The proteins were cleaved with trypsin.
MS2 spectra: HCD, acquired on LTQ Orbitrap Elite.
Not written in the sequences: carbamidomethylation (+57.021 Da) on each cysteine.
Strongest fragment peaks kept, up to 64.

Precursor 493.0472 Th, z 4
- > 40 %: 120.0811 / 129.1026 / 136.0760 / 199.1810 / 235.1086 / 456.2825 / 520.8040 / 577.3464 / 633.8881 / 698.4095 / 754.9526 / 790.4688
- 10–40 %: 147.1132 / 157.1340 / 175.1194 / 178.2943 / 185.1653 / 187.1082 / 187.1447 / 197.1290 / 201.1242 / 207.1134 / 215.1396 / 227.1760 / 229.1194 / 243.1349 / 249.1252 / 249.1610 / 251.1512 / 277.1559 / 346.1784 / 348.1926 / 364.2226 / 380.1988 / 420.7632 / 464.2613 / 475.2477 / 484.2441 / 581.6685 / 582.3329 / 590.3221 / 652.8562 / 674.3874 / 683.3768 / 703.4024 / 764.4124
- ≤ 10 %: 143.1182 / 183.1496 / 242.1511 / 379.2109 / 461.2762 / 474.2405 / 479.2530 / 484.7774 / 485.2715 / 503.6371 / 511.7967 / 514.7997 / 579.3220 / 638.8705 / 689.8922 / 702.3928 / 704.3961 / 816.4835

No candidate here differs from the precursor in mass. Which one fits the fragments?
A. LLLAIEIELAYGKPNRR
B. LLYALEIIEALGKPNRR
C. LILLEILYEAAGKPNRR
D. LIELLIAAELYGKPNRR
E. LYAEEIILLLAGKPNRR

Option: B; peptide: LLYALEIIEALGKPNRR.

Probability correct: 99%
Ion assignments:
imm. Y	136.0760
y1	175.1194
a2	199.1810
internal YA-CO	207.1134
internal LE-CO	215.1396
b2	227.1760
internal YA	235.1086
internal ALG	242.1511
internal LE	243.1349
internal LY-CO	249.1610
internal LY	277.1559
internal LYA	348.1926
y6++	364.2226
y7++	420.7632
y8++	456.2825
b4	461.2762
y13+++	503.6371
y9-H2O++	511.7967
y9++	520.8040
y10++	577.3464
y15+++	581.6685
y11++	633.8881
y12-NH3++	689.8922
y12++	698.4095
b6	703.4024
y13++	754.9526
y14++	790.4688
b7	816.4835